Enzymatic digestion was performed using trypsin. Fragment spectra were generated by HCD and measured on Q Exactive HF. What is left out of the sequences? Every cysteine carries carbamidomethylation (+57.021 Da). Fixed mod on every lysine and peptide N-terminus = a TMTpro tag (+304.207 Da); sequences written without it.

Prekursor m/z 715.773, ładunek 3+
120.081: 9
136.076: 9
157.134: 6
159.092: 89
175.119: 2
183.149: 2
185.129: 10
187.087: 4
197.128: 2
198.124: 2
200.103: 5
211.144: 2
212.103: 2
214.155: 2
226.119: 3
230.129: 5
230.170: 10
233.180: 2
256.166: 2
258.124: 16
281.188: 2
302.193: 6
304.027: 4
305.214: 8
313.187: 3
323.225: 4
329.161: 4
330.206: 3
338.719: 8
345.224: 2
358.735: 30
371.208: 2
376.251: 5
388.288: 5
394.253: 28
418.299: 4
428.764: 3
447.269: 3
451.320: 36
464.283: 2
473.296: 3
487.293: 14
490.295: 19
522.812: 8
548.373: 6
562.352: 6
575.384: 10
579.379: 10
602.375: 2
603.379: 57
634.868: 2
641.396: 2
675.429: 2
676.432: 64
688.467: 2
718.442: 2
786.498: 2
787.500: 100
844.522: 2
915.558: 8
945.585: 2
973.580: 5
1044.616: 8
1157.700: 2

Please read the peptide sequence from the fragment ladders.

The precursor appears at m/z 715.773 with charge 3+; its neutral mass is 2144.297 Da.

Beginning at water plus a proton (19.018), read the y ions from the C-terminus:
y1 451.320: +432.302 = K(+304.21)
y2 579.379: +128.059 = Q
y3 676.432: +97.053 = P
The last y ion falls 1468.87 short of MH+, which corresponds to an unread stretch

b series (read from the N-terminus; start 1.007, a proton):
b1 376.251: +375.244 = A with the terminal +304.21
b2 490.295: +114.044 = N
b3 603.379: +113.084 = L/I
b5 787.500: +184.121 = perhaps A + L/I (order unknown)
b6 973.580: +186.080 = W
b7 1044.616: +71.036 = A
b8 1157.700: +113.084 = L/I

Between the cleavages of b 1157.700 and y 676.432, by the precursor mass: 312.18 = an unread stretch

Together the steps give ANL<184.121>WAL<312.18>PQK, with each open stretch written as its mass. Mass does not tell L from I, so L stands for either.

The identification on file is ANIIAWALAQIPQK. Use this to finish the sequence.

- IA: calculated 184.121, observed 184.121
- AQI: calculated 312.180, observed 312.18
Its calculated mass is 2144.297 Da, and the precursor gives 2144.297.

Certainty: almost certain
Peak identities: 157.134 -> internal-IA-CO; 159.092 -> immonium W; 183.149 -> internal-IP-CO; 185.129 -> internal-IA; 198.124 -> internal-PQ-CO; 200.103 -> internal-AQ; 211.144 -> internal-IP; 226.119 -> internal-PQ; 230.129 -> internal-AW-CO; 256.166 -> internal-ALA; 258.124 -> internal-AW; 305.214 -> intact tag; 313.187 -> internal-LAQ; 329.161 -> internal-AWA; 330.206 -> y3-NH3(2+); 338.719 -> y3(2+); 371.208 -> internal-IAW; 376.251 -> b1; 451.320 -> y1; 490.295 -> b2; 562.352 -> y2-NH3; 575.384 -> a3; 579.379 -> y2; 603.379 -> b3; 676.432 -> y3; 787.500 -> b5; 945.585 -> a6; 973.580 -> b6; 1044.616 -> b7; 1157.700 -> b8